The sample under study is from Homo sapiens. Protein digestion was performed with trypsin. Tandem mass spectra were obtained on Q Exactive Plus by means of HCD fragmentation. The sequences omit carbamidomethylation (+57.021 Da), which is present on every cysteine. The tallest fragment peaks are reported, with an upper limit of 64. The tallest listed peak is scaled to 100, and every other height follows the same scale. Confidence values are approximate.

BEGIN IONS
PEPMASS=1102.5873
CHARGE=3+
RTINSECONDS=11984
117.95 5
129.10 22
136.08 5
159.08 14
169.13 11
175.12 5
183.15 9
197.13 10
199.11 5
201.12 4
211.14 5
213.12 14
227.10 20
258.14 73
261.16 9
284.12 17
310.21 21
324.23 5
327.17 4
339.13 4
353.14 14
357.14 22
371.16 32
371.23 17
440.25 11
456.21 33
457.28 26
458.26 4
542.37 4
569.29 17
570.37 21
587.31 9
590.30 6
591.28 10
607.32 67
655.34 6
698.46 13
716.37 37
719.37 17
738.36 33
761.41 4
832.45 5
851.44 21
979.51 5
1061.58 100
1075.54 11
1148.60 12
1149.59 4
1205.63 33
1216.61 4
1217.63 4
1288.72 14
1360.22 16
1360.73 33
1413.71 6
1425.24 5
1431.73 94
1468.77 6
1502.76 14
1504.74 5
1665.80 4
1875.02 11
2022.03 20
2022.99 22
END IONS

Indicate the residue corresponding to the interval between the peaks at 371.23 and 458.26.
Difference 87.03, in line with serine (S) (residue mass 87.03).

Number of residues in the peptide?
31 residues long.

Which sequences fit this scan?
{"SAVLSEPVLFLKPSTAYAPEGSPILMPAYTR": "very strong, 99%"}

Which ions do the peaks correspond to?
136.08 (imm. Y), 159.08 (b2), 169.13 (internal PV-28), 175.12 (y1), 183.15 (internal PI-28), 197.13 (internal PV), 199.11 (internal EP-28), 201.12 (internal LS), 211.14 (internal PI), 227.10 (internal EP), 258.14 (b3), 261.16 (internal LF), 284.12 (internal PEG), 310.21 (internal PVL), 324.23 (internal PIL), 371.16 (internal PEGS), 371.23 (b4), 440.25 (b5-18), 457.28 (internal PVLF), 458.26 (b5), 569.29 (b6-18), 587.31 (b6), 590.30 (y5-17), 591.28 (internal PSTAYA), 607.32 (y5), 698.46 (internal PVLFLK), 716.37 (y13^2), 738.36 (y6), 851.44 (y7), 1061.58 (y9), 1075.54 (y20^2), 1148.60 (y10), 1205.63 (y11), 1360.22 (y25^2), 1360.73 (y25^2 13C), 1413.71 (y13-18), 1425.24 (b28-18^2), 1431.73 (y13), 1502.76 (y14), 1875.02 (b18), 2022.03 (y19)

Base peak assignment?
The m/z 1061.58 peak is y9, meaning the last 9 residues (PILMPAYTR), charge 1+.

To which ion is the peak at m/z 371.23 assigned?
At m/z 371.23: b4, corresponding to the first 4 residues (SAVL), charge 1+.

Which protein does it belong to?
Oxaloacetate tautomerase FAHD1, mitochondrial (FAHD1, Q6P587), residues 33 to 63.

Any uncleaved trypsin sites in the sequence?
Zero.